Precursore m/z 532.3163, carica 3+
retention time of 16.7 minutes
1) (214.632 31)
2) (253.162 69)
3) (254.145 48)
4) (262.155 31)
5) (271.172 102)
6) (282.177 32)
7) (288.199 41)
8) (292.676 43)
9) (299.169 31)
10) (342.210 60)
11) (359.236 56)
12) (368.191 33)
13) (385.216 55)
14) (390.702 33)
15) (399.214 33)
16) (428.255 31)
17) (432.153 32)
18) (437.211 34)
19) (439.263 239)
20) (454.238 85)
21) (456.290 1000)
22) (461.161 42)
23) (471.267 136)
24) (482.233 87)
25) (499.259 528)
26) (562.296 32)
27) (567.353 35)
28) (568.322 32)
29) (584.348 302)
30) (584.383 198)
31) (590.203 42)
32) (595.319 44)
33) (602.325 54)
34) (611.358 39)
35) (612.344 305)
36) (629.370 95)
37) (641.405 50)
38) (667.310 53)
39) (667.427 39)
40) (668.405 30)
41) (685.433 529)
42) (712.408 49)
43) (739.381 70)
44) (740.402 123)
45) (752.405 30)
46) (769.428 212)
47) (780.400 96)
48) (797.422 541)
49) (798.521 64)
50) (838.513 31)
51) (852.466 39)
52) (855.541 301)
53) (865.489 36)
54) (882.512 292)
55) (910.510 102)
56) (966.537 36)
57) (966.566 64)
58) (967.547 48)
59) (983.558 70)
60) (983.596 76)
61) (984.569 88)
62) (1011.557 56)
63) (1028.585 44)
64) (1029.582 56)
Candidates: {"IPLDMVAGLNTPLIK": "75%", "IPLDMVAGLTNPLIK": "15%"}
Interpreted peaks, assuming the first: [(439.263, "b4"), (667.427, "y6-H2O"), (668.405, "y6-NH3"), (685.433, "y6"), (740.402, "b7"), (797.422, "b8"), (798.521, "y7"), (838.513, "y8-NH3"), (855.541, "y8"), (910.510, "b9")]

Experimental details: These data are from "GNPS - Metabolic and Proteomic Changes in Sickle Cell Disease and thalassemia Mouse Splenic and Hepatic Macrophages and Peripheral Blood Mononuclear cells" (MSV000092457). Material from Mus musculus was analysed. Sample conditions: material: spleen macrophages; health: beta-thalassemia; genotype: Hbbth3/+ (heterozygous beta1/beta2 globin deletion). The digest was prepared with trypsin. Mass spectrometer: timsTOF Pro 2.